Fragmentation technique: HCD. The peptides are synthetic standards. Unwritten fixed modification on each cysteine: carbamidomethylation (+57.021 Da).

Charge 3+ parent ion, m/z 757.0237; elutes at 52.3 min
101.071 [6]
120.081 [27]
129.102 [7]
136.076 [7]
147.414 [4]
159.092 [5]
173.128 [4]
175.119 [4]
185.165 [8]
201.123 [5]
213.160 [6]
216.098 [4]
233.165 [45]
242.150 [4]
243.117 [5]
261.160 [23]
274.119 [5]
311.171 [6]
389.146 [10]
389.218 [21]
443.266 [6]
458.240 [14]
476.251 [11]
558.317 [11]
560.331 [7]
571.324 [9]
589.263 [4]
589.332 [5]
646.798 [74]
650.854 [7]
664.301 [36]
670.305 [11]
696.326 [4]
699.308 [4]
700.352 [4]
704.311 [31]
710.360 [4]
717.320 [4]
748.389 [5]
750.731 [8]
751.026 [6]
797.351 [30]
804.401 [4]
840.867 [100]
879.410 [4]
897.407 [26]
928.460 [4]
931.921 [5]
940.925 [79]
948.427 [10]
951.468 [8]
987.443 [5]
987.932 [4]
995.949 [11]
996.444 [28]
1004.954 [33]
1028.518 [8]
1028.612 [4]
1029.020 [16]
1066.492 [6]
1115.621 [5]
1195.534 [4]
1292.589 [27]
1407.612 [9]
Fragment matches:
y1	175.119
y4	560.331
y6	804.401
y7	951.468
y8	1066.492
y9	1195.534
y10	1292.589
y10++	646.798
y11	1407.612
y11++	704.311
y12++	797.351
y13++	840.867
y14++	897.407
y15++	940.925
y16++	1004.954
y16+++	670.305
b2	261.160
b3	389.218
b4	476.251
b5	589.332
y9-H2O++	589.263
y15-H2O++	931.921
y16-H2O++	995.949
y16-NH3++	996.444
b4-H2O	458.240
b5-H2O	571.324
a2	233.165
parent-H2O+++	751.026
internal SI-CO	173.128
internal SI	201.123
internal QS	216.098
internal LQ	242.150
internal SW	274.119
internal SWD	389.146
Q immonium	101.071
F immonium	120.081
W immonium	159.092
Candidate sequences:
1. FLQSISWDPEDFEDAWKR 0.99
Elemental formula: C105H145N25O32 | Monoisotopic mass: 2268.0487 Da | Mass error: +0.2 ppm | Bonds covered: 13 of 17 | Neutral mass: 2268.049 Da | Residues the ladder does not order: F1-L2, E13-D14, A15-K17